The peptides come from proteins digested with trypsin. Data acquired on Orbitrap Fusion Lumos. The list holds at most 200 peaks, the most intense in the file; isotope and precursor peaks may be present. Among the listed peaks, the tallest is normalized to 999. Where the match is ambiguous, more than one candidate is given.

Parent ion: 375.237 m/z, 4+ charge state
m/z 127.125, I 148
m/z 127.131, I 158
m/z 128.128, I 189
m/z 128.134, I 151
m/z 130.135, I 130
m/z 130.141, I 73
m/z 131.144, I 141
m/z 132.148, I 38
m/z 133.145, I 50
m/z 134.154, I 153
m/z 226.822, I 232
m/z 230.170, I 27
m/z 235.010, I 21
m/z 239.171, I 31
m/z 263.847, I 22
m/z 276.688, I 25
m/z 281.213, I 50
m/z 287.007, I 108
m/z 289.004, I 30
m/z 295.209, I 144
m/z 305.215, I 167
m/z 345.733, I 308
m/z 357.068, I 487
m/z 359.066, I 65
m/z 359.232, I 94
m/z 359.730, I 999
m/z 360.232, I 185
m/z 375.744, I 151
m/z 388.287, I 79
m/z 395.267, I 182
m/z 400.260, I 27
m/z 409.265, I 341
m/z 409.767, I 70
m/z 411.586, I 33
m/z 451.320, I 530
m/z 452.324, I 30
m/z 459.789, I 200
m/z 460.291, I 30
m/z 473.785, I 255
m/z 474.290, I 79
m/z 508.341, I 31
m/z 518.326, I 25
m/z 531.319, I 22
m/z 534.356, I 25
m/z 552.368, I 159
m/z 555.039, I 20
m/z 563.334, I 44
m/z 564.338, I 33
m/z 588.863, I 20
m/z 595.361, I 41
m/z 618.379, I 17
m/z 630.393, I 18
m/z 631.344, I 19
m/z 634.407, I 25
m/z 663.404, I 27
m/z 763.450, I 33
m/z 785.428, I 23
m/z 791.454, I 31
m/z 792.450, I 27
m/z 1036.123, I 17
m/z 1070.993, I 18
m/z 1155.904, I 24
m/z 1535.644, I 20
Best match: RK[TMTpro]EVETK[TMTpro] (prob. 99%)
Elemental formula: C53[13C]14H118N14[15N]4O19; Monoisotopic mass: 1496.9172 Da; Bond coverage: 5 of 6; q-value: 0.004; Neutral mass: 1496.919 Da; Order taken from the database: R1-K2
Ions assigned: tag reporter 127.125, tag reporter 127.131, tag reporter 128.128, tag reporter 128.134, tag reporter 130.135, tag reporter 130.141, tag reporter 131.144, tag reporter 132.148, tag reporter 133.145, tag reporter 134.154, y2++ 276.688, b2++ 295.209, whole tag 305.215, b3++ 359.730, b3++ isotope 360.232, b4-H2O++ 400.260, b4++ 409.265, b4++ isotope 409.767, y1 451.320, y1 isotope 452.324, b5++ 473.785, b5++ isotope 474.290, y2-H2O 534.356, y2 552.368, y3-H2O 663.404, y4-NH3 763.450